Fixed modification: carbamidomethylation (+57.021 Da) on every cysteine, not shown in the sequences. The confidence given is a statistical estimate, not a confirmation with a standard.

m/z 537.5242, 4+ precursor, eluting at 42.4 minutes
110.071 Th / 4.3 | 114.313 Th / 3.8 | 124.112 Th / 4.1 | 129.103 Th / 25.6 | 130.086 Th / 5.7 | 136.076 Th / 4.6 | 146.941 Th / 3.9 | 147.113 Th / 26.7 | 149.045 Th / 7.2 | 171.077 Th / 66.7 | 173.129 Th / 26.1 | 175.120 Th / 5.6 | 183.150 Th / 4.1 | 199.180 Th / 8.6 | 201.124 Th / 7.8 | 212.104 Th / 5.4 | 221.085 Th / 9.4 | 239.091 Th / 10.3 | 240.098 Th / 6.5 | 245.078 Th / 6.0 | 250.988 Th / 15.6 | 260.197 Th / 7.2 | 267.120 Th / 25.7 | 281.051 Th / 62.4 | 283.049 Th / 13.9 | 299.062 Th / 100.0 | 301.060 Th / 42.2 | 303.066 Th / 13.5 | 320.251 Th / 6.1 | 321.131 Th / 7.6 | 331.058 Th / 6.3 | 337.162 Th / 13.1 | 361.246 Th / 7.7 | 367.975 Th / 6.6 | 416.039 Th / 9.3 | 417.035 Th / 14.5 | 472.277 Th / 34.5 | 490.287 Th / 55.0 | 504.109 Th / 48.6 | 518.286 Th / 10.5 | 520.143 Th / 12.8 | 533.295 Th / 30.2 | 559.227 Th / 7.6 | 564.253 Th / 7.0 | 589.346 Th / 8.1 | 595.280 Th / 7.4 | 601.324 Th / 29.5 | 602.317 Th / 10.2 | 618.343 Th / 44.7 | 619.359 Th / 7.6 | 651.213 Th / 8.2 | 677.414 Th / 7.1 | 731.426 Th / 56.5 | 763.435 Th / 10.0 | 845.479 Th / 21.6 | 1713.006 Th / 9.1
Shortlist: {"[Acetyl]-EQMELHHQNLNLQETLK": "90%"}
Molecular formula: C91H147N27O31S; Calculated monoisotopic mass: 2146.0477 Da; Explained intensity: 31%; Bond coverage: 7 of 16; Source protein: Oxidized low-density lipoprotein receptor 1 (OLR1, P78380); Species: Homo sapiens; Stretches of unproven order: E1-L10
What each peak is: y1 = 147.113, y2 = 260.197, y3 = 361.246, y4 = 490.287, y5 = 618.343, y6 = 731.426, y7 = 845.479, y1-H2O = 129.103, y1-NH3 = 130.086, y4-H2O = 472.277, y5-NH3 = 601.324, imm. H = 110.071

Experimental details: The sample was prepared from Homo sapiens. Protein cleavage by trypsin. Which fragmentation method? HCD.